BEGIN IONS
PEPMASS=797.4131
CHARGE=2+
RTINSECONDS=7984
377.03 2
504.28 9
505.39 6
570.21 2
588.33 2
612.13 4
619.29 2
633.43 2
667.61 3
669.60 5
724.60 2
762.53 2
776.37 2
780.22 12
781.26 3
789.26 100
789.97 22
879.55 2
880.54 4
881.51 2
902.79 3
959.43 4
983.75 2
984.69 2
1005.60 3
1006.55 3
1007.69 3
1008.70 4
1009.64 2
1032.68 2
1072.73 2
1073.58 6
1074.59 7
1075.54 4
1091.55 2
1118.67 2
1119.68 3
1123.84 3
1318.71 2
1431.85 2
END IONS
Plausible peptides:
1. QEDVDKFLDMIIK (prob. 0.99)
PTMs: none
Taxon: Bacillus subtilis
Observed mass: 1592.812 Da
Residues the ladder does not order: Q1-D9, M10-K13
Marked peaks: 504.28 y4 | 789.26 p-NH3^2+ | 1073.58 b9-NH3

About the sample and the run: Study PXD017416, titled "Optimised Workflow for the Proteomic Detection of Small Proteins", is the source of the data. Sample organism: Bacillus subtilis subsp. subtilis str. 168. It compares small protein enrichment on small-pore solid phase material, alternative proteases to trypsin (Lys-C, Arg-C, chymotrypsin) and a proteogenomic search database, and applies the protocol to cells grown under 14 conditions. Sample conditions: strain: 168 trp+; material: cells; extract: trypsin digest; method: LTQ Orbitrap Elite, CID. Digested with trypsin. Fragmentation was done with CID. Fragments were measured at unit resolution, so match them within 0.5 m/z.